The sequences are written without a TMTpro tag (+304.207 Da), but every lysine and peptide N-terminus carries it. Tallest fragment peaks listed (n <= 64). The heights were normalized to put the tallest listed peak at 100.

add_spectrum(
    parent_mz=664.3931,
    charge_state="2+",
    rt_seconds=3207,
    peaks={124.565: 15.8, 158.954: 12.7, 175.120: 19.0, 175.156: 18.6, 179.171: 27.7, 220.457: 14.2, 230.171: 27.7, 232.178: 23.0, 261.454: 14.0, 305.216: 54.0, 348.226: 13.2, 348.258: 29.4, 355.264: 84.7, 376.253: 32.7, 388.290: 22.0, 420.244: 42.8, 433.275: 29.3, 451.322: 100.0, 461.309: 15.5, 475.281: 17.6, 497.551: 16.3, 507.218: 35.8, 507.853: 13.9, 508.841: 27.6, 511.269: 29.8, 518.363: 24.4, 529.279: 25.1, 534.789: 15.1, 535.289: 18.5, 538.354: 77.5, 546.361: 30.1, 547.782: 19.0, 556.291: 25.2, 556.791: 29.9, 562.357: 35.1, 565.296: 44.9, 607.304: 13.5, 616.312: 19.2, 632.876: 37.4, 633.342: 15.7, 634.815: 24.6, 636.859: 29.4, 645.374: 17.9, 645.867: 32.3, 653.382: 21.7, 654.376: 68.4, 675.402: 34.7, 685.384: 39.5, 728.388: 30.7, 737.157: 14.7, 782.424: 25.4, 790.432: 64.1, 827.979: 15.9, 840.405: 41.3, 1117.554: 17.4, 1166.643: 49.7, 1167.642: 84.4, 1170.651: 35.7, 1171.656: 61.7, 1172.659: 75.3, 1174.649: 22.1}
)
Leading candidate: AGIEDSK
Certainty: 0.99
Mods: only the fixed ones | Molecular formula: C45[13C]14H100N10[15N]4O19 | Intensity explained: 26% | Backbone bonds with an ion: 6 of 6 | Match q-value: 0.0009 | Taxon: Mus musculus | Order taken from the database: none
Explained peaks:
451.322  y1
538.354  y2
790.432  b5
305.216  intact tag
675.402  b4
376.253  b1
546.361  b3
348.258  a1
433.275  b2
782.424  y4
518.363  a3
653.382  y3

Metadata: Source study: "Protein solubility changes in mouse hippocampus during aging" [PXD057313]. The sample was sourced from Mus musculus. The sample: run type: fraction series; material: hippocampus; fraction: 34. Cleaved with trypsin. Data were collected with HCD fragmentation on Orbitrap Exploris 480.